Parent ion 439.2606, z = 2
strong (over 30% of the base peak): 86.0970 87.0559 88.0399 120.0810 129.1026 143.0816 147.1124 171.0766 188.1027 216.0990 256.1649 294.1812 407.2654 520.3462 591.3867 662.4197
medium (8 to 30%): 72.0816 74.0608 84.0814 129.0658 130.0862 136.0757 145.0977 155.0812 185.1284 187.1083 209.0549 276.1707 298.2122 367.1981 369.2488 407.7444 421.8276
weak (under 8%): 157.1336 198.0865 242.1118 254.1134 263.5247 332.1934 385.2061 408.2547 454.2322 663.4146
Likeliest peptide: NTAALLFK
Conf.: confident
Theoretical neutral mass: 876.5069 Da
Precursor mass error: -0.3 ppm
Intensity explained: 77%
Bond coverage: 6 of 7
Stretches of unproven order: N1-T2
Matched peaks: 74.0608 -> Imm-T, 84.0814 -> Imm-K-NH3, 86.0970 -> Imm-L/I, 87.0559 -> a1, 120.0810 -> Imm-F, 129.1026 -> y1-H2O, 130.0862 -> y1-NH3, 143.0816 -> AA internal, 147.1124 -> y1, 157.1336 -> AL-CO internal, 185.1284 -> AL internal, 188.1027 -> a2, 198.0865 -> b2-H2O, 216.0990 -> b2, 256.1649 -> AAL internal, 276.1707 -> y2-H2O, 294.1812 -> y2, 298.2122 -> ALL internal, 369.2488 -> AALL internal, 407.2654 -> y3, 454.2322 -> b5-NH3, 520.3462 -> y4, 591.3867 -> y5, 662.4197 -> y6

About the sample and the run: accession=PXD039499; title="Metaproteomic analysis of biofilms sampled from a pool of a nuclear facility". Sample details: organism: biofilm bacterial community (Sphingomonas, Caulobacter, Acidovorax); material: biofilm scraped from pool wall; setting: storage pool for radioactive materials in a nuclear facility. Proteolytic enzyme: trypsin. Mass spectrometer used: Q Exactive HF.